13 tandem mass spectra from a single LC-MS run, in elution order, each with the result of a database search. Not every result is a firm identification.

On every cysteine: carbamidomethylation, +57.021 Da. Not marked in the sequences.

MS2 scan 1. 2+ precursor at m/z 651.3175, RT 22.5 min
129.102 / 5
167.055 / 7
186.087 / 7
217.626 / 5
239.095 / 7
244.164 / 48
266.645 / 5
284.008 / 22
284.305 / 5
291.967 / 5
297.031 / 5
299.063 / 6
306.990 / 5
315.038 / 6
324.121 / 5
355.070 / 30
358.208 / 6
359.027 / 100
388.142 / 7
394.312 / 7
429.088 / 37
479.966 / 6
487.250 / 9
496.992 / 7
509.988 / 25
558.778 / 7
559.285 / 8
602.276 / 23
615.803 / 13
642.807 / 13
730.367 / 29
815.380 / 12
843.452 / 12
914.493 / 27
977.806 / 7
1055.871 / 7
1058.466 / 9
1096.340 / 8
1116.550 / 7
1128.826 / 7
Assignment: ANDSALKDENPK
Estimated probability: 0.99
Other possibilities: none in contention
Mods: none; Theoretical neutral mass: 1300.6259 Da; Protein match: Isoamyl acetate-hydrolyzing esterase 1 homolog (IAH1, Q2TAA2)
Peak annotations: 129.102 -> y1-H2O, 186.087 -> b2, 244.164 -> y2, 358.208 -> y3, 388.142 -> b4, 487.250 -> y4, 558.778 -> y10^2, 559.285 -> y10^2+i, 602.276 -> y5, 615.803 -> y11^2, 642.807 -> p-NH3^2, 730.367 -> y6, 815.380 -> b8, 843.452 -> y7, 914.493 -> y8, 1058.466 -> b10, 1116.550 -> y10

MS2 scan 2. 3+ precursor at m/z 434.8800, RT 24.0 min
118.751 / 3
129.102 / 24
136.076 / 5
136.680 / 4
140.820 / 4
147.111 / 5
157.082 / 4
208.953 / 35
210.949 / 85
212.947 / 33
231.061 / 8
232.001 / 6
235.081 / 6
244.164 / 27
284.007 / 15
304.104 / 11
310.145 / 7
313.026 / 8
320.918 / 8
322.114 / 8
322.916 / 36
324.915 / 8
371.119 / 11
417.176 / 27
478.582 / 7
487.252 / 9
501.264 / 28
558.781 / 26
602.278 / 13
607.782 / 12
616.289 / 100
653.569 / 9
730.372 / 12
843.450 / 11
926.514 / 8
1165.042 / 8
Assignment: AN[Deamidated]DSALKDENPK
Estimated probability: 0.80
Other possibilities: ANDSALKDENPK picked at isotope +1 0.10
Deamidation and a 13C precursor both add about 1 Da.
Protein match: Isoamyl acetate-hydrolyzing esterase 1 homolog (IAH1, Q2TAA2)
Peak annotations for the leading candidate: 129.102 -> y1-H2O, 147.111 -> y1, 231.061 -> int(N[Deamidated]D), 244.164 -> y2, 371.119 -> b4-H2O, 487.252 -> y4, 501.264 -> y9^2, 558.781 -> y10^2, 602.278 -> y5, 607.782 -> y11-NH3^2, 616.289 -> y11^2, 730.372 -> y6, 843.450 -> y7

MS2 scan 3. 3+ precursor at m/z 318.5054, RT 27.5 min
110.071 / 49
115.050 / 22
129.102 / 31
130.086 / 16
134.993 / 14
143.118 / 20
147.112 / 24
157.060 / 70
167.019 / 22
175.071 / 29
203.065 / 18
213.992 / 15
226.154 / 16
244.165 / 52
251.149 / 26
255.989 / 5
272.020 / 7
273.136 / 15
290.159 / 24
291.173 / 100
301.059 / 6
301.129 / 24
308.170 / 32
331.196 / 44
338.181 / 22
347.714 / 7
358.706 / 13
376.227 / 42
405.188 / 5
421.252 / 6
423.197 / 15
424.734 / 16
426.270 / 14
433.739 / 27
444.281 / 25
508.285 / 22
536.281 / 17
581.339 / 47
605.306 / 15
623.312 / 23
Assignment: SDGLHLSPK
Estimated probability: 0.99
Other possibilities: none in contention
Mods: none; Theoretical neutral mass: 952.4978 Da; Protein match: Isoamyl acetate-hydrolyzing esterase 1 homolog (IAH1, Q2TAA2)
Peak annotations: 110.071 -> Imm-H, 129.102 -> y1-H2O, 130.086 -> y1-NH3, 147.112 -> y1, 175.071 -> a2, 203.065 -> b2, 226.154 -> y2-H2O, 244.165 -> y2, 251.149 -> int(LH), 291.173 -> y5^2, 308.170 -> int(GLH), 331.196 -> y3, 338.181 -> int(HLS), 347.714 -> y6^2, 376.227 -> y7^2, 421.252 -> int(GLHL), 423.197 -> int(DGLH), 424.734 -> y8-H2O^2, 426.270 -> y4-H2O, 433.739 -> y8^2, 444.281 -> y4, 581.339 -> y5, 605.306 -> b6-H2O, 623.312 -> b6

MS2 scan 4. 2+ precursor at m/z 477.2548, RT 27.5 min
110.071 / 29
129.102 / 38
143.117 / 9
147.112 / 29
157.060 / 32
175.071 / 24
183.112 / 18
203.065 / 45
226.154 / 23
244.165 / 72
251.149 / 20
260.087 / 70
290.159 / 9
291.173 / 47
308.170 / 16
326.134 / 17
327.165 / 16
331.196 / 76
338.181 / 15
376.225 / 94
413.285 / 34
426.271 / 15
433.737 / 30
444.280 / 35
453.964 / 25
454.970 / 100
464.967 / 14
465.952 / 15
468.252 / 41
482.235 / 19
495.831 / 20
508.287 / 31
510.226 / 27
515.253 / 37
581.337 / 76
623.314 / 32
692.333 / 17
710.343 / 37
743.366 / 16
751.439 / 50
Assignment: SDGLHLSPK
Estimated probability: 0.99
Other possibilities: none in contention
Mods: none; Theoretical neutral mass: 952.4978 Da; Protein match: Isoamyl acetate-hydrolyzing esterase 1 homolog (IAH1, Q2TAA2)
Peak annotations: 110.071 -> Imm-H, 129.102 -> y1-H2O, 147.112 -> y1, 175.071 -> a2, 203.065 -> b2, 226.154 -> y2-H2O, 244.165 -> y2, 251.149 -> int(LH), 260.087 -> b3, 291.173 -> y5^2, 308.170 -> int(GLH), 331.196 -> y3, 338.181 -> int(HLS), 376.225 -> y7^2, 426.271 -> y4-H2O, 433.737 -> y8^2, 444.280 -> y4, 468.252 -> p-H2O^2, 482.235 -> a5, 510.226 -> b5, 581.337 -> y5, 623.314 -> b6, 692.333 -> b7-H2O, 710.343 -> b7, 751.439 -> y7

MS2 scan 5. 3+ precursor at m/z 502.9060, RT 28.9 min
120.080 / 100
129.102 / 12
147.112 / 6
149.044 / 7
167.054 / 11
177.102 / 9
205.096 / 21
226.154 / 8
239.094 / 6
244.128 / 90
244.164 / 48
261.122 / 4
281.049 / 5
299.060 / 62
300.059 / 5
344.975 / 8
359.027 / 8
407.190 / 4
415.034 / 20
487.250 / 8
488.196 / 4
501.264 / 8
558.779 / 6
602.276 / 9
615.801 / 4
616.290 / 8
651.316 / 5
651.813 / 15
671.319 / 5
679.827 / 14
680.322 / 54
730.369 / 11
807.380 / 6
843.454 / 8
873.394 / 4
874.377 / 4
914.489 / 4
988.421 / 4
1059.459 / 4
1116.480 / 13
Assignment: FGAN[Deamidated]DSALKDENPK
Estimated probability: 0.99
Other possibilities: none in contention
Mods: deamidation on N4; Theoretical neutral mass: 1505.6998 Da; Protein match: Isoamyl acetate-hydrolyzing esterase 1 homolog (IAH1, Q2TAA2)
Peak annotations: 120.080 -> Imm-F, 129.102 -> y1-H2O, 147.112 -> y1, 177.102 -> a2, 205.096 -> b2, 226.154 -> y2-H2O, 244.128 -> y4^2, 244.164 -> y2, 487.250 -> y4, 501.264 -> y9^2, 558.779 -> y10^2, 602.276 -> y5, 616.290 -> y11^2, 651.813 -> y12^2, 671.319 -> y13-H2O^2, 680.322 -> y13^2, 730.369 -> y6, 843.454 -> y7, 914.489 -> y8

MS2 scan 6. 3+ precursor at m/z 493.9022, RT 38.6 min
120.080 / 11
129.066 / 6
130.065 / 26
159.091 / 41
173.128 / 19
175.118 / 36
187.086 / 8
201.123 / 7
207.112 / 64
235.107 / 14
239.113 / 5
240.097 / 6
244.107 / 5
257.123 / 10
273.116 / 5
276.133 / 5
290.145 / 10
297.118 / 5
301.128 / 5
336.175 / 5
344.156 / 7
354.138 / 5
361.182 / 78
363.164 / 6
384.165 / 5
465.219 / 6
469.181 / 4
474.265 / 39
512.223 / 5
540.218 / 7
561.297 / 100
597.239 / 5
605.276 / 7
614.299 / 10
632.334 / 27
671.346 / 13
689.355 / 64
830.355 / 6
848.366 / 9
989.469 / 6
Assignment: SFQQGGWGASLADR
Estimated probability: 0.99
Other possibilities: none in contention
Mods: none; Theoretical neutral mass: 1478.6902 Da; Protein match: Isoamyl acetate-hydrolyzing esterase 1 homolog (IAH1, Q2TAA2)
Peak annotations: 120.080 -> Imm-F, 129.066 -> int(GA), 159.091 -> Imm-W, 173.128 -> int(SL-CO), 175.118 -> y1, 201.123 -> int(SL), 207.112 -> a2, 235.107 -> b2, 244.107 -> int(GW), 257.123 -> int(QQ), 273.116 -> y2-NH3, 276.133 -> int(FQ), 290.145 -> y2, 301.128 -> int(GGW), 336.175 -> y7-H2O^2, 344.156 -> y3-NH3, 361.182 -> y3, 363.164 -> b3, 474.265 -> y4, 561.297 -> y5, 614.299 -> y12-H2O^2, 632.334 -> y6, 671.346 -> y7-H2O, 689.355 -> y7, 830.355 -> b8-H2O, 848.366 -> b8, 989.469 -> y10

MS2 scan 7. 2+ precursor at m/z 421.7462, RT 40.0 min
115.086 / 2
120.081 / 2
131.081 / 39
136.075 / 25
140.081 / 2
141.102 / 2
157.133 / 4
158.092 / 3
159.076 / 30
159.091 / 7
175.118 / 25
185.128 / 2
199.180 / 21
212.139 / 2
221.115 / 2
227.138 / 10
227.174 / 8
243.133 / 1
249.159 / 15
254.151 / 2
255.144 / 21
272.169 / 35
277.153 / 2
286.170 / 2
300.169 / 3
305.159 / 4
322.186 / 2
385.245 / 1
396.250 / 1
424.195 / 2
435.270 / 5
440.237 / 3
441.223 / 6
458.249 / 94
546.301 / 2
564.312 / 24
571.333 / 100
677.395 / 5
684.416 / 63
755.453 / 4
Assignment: SALLWPR
Estimated probability: 0.99
Other possibilities: none in contention
Mods: none; Theoretical neutral mass: 841.4810 Da; Protein match: Isoamyl acetate-hydrolyzing esterase 1 homolog (IAH1, Q2TAA2)
Peak annotations: 131.081 -> a2, 157.133 -> int(AL-CO), 158.092 -> y1-NH3, 159.076 -> b2, 159.091 -> Imm-W, 175.118 -> y1, 185.128 -> int(AL), 199.180 -> int(LL-CO), 227.174 -> int(LL), 254.151 -> b3-H2O, 255.144 -> y2-NH3, 272.169 -> y2, 286.170 -> y4^2, 300.169 -> int(LW), 385.245 -> b4, 440.237 -> y3-H2O, 441.223 -> y3-NH3, 458.249 -> y3, 684.416 -> y5, 755.453 -> y6

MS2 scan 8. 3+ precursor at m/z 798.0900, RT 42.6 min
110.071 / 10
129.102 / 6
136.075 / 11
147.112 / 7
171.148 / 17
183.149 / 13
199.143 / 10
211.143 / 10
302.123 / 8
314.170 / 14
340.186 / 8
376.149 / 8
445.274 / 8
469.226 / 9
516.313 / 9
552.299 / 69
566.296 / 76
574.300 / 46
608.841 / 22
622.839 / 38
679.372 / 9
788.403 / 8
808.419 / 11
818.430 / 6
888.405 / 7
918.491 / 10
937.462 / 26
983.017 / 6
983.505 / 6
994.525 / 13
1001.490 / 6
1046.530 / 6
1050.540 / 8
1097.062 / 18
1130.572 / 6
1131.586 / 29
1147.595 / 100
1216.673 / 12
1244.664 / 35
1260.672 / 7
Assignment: [Acetyl]-LKDENPKQHIPLEEYAANLK
Estimated probability: 0.90
Other possibilities: none in contention
Mods: acetylation on the N-terminus; Theoretical neutral mass: 2391.2434 Da; Protein match: Isoamyl acetate-hydrolyzing esterase 1 homolog (IAH1, Q2TAA2)
Peak annotations: 110.071 -> Imm-H, 129.102 -> y1-H2O, 136.075 -> Imm-Y, 147.112 -> y1, 340.186 -> y6^2, 445.274 -> y4, 469.226 -> y8^2, 516.313 -> y5, 574.300 -> y10^2, 679.372 -> y6, 808.419 -> y7, 818.430 -> y14-H2O^2, 937.462 -> y8, 1001.490 -> b17-NH3^2, 1046.530 -> y18-NH3^2, 1050.540 -> y9, 1130.572 -> y10-NH3, 1147.595 -> y10, 1260.672 -> y11

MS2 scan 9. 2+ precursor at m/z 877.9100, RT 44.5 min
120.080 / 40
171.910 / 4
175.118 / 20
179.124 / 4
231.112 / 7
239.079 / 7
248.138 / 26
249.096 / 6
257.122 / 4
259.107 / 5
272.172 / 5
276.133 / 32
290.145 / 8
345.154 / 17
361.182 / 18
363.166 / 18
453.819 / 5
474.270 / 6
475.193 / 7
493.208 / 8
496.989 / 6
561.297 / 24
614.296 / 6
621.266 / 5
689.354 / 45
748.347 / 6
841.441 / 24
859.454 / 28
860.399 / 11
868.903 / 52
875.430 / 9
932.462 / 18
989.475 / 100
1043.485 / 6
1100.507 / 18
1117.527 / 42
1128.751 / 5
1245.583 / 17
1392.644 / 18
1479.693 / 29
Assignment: QFSFQQGGWGASLADR
Estimated probability: 0.99
Other possibilities: none in contention
Mods: none; Theoretical neutral mass: 1753.8172 Da; Protein match: Isoamyl acetate-hydrolyzing esterase 1 homolog (IAH1, Q2TAA2)
Peak annotations: 120.080 -> Imm-F, 175.118 -> y1, 248.138 -> a2, 257.122 -> int(QQ), 259.107 -> b2-NH3, 276.133 -> b2, 290.145 -> y2, 345.154 -> b3-H2O, 361.182 -> y3, 363.166 -> b3, 474.270 -> y4, 493.208 -> b4-NH3, 561.297 -> y5, 614.296 -> y12-H2O^2, 621.266 -> b5-NH3, 689.354 -> y7, 748.347 -> b6-H2O, 868.903 -> p-H2O^2, 875.430 -> y8, 932.462 -> y9, 989.475 -> y10, 1100.507 -> y11-NH3, 1117.527 -> y11, 1245.583 -> y12, 1479.693 -> y14

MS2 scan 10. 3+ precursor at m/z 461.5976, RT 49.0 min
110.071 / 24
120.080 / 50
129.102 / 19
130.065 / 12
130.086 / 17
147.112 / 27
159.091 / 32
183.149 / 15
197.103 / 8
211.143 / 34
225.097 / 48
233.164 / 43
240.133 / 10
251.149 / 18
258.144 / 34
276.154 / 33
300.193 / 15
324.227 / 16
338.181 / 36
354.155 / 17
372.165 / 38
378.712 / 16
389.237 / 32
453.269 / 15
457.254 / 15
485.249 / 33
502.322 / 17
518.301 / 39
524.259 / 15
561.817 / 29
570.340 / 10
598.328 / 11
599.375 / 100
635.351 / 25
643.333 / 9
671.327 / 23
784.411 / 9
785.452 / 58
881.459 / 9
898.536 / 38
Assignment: LFSHLWPLIEK
Estimated probability: 0.99
Other possibilities: none in contention
Mods: none; Theoretical neutral mass: 1381.7758 Da; Protein match: Isoamyl acetate-hydrolyzing esterase 1 homolog (IAH1, Q2TAA2)
Peak annotations: 110.071 -> Imm-H, 120.080 -> Imm-F, 129.102 -> y1-H2O, 130.086 -> y1-NH3, 147.112 -> y1, 159.091 -> Imm-W, 183.149 -> int(PL-CO), 197.103 -> int(SH-CO), 211.143 -> int(PL), 225.097 -> int(SH), 233.164 -> a2, 251.149 -> int(HL), 258.144 -> y2-H2O, 276.154 -> y2, 300.193 -> y5^2, 324.227 -> int(PLI), 338.181 -> int(SHL), 354.155 -> int(FSH-H2O), 372.165 -> int(FSH), 389.237 -> y3, 453.269 -> int(PLIE), 457.254 -> a4, 485.249 -> b4, 502.322 -> y4, 518.301 -> y8^2, 524.259 -> int(SHLW), 561.817 -> y9^2, 570.340 -> a5, 598.328 -> b5, 599.375 -> y5, 635.351 -> y10^2, 784.411 -> b6, 785.452 -> y6, 881.459 -> b7, 898.536 -> y7

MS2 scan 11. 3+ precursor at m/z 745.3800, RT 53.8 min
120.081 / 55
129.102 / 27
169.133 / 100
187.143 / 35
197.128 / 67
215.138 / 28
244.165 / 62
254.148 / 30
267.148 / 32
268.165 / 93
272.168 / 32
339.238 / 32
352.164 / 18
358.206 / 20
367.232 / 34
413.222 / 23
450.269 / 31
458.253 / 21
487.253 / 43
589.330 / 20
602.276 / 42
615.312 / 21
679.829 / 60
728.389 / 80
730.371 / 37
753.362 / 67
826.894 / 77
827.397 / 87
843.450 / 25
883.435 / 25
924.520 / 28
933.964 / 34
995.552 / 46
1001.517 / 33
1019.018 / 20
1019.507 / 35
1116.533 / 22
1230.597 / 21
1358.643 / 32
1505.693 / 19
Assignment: PVAVTIFFGANDSALKDENPK picked at isotope +1
Estimated probability: 0.90
Other possibilities: none in contention
Mods: none; Theoretical neutral mass: 2232.1426 Da; Protein match: Isoamyl acetate-hydrolyzing esterase 1 homolog (IAH1, Q2TAA2)
Peak annotations: 120.081 -> Imm-F, 129.102 -> y1-H2O, 169.133 -> a2, 187.143 -> int(TI-CO), 197.128 -> b2, 215.138 -> int(TI), 244.165 -> y2, 268.165 -> b3, 339.238 -> a4, 352.164 -> int(FFG), 358.206 -> y3, 367.232 -> b4, 413.222 -> y7-H2O^2, 450.269 -> b5-H2O, 487.253 -> y4, 602.276 -> y5, 679.829 -> y13^2, 730.371 -> y6, 753.362 -> y14^2, 826.894 -> y15^2, 827.397 -> y15^2+i, 843.450 -> y7, 883.435 -> y16^2, 933.964 -> y17^2, 1001.517 -> y9, 1019.018 -> y19^2, 1116.533 -> y10, 1230.597 -> y11, 1358.643 -> y13, 1505.693 -> y14

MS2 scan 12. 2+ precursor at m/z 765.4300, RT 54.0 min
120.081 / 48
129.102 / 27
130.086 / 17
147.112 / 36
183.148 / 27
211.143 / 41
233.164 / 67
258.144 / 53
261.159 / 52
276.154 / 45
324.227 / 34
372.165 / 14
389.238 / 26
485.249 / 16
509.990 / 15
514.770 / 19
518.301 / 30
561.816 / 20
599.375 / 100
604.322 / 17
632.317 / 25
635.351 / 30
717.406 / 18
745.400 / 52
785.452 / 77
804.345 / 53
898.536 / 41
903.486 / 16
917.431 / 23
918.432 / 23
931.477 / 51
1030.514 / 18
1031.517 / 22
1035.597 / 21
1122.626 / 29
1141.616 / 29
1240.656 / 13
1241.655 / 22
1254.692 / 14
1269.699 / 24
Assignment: FLFSHLWPLIEK
Estimated probability: 0.99
Other possibilities: none in contention
Mods: none; Theoretical neutral mass: 1528.8442 Da; Protein match: Isoamyl acetate-hydrolyzing esterase 1 homolog (IAH1, Q2TAA2)
Peak annotations: 120.081 -> Imm-F, 129.102 -> y1-H2O, 130.086 -> y1-NH3, 147.112 -> y1, 183.148 -> int(PL-CO), 211.143 -> int(PL), 233.164 -> a2, 258.144 -> y2-H2O, 261.159 -> b2, 276.154 -> y2, 324.227 -> int(PLI), 372.165 -> int(FSH), 389.238 -> y3, 485.249 -> int(LFSH), 514.770 -> b8^2, 518.301 -> y8^2, 561.816 -> y9^2, 599.375 -> y5, 604.322 -> a5, 632.317 -> b5, 635.351 -> y10^2, 717.406 -> a6, 745.400 -> b6, 785.452 -> y6, 898.536 -> y7, 903.486 -> a7, 931.477 -> b7, 1035.597 -> y8, 1122.626 -> y9, 1141.616 -> b9, 1254.692 -> b10, 1269.699 -> y10

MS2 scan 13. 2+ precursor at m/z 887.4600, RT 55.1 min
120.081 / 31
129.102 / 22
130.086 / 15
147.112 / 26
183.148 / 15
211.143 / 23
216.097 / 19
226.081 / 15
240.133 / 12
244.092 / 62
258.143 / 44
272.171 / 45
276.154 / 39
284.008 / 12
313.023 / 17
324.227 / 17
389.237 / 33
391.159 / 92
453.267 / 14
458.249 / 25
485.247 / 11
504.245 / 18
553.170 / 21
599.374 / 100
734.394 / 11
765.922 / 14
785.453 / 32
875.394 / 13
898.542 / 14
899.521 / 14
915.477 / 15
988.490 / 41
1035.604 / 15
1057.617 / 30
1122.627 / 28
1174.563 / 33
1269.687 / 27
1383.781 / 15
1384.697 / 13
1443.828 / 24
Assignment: NEFLFSHLWPLIEK picked at isotope +1
Estimated probability: 0.90
Other possibilities: none in contention
Mods: none; Theoretical neutral mass: 1771.9297 Da; Protein match: Isoamyl acetate-hydrolyzing esterase 1 homolog (IAH1, Q2TAA2)
Peak annotations: 120.081 -> Imm-F, 129.102 -> y1-H2O, 130.086 -> y1-NH3, 147.112 -> y1, 183.148 -> int(PL-CO), 211.143 -> int(PL), 216.097 -> a2, 226.081 -> b2-H2O, 244.092 -> b2, 258.143 -> y2-H2O, 276.154 -> y2, 324.227 -> int(PLI), 389.237 -> y3, 391.159 -> b3, 453.267 -> int(PLIE), 485.247 -> int(LFSH), 504.245 -> b4, 599.374 -> y5, 785.453 -> y6, 875.394 -> b7, 898.542 -> y7, 988.490 -> b8, 1122.627 -> y9, 1174.563 -> b9, 1269.687 -> y10, 1384.697 -> b11

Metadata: Species sampled: Homo sapiens. Which fragmentation method? HCD.